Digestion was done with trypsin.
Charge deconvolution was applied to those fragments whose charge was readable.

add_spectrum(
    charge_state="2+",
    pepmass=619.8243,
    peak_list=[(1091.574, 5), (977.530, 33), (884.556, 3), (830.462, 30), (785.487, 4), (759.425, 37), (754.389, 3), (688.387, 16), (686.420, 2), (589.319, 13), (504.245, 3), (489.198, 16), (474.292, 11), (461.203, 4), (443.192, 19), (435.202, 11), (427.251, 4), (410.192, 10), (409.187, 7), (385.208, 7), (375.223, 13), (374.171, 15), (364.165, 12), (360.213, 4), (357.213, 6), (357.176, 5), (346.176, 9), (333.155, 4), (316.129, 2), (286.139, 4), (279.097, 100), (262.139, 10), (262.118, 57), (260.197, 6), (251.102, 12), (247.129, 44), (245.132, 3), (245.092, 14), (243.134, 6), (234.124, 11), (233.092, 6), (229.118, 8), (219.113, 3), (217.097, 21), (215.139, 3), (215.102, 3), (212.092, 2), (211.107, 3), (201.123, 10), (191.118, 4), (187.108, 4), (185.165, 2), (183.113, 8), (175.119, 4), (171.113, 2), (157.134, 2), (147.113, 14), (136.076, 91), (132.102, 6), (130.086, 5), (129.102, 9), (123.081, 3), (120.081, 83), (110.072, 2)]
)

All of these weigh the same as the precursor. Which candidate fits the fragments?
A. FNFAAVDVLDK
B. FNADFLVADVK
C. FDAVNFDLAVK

A: FNFAAVDVLDK.

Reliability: 0.99
Ion assignments:
120.08 immonium F
262.12 b2
759.43 y7
977.53 y9
830.46 y8
688.39 y6
245.09 b2-NH3
147.11 y1
589.32 y5
375.22 y3
234.12 a2
474.29 y4
262.14 y2
201.12 internal LD-CO
129.10 y1-H2O
229.12 internal LD
385.21 internal AVDV
409.19 b3
357.21 y3-H2O
1091.57 y10
357.18 internal AAVD
130.09 y1-NH3
191.12 internal FA-CO
187.11 internal VD-CO
286.14 internal AVD
333.16 internal NFA
219.11 internal FA
215.10 internal VD
171.11 internal AV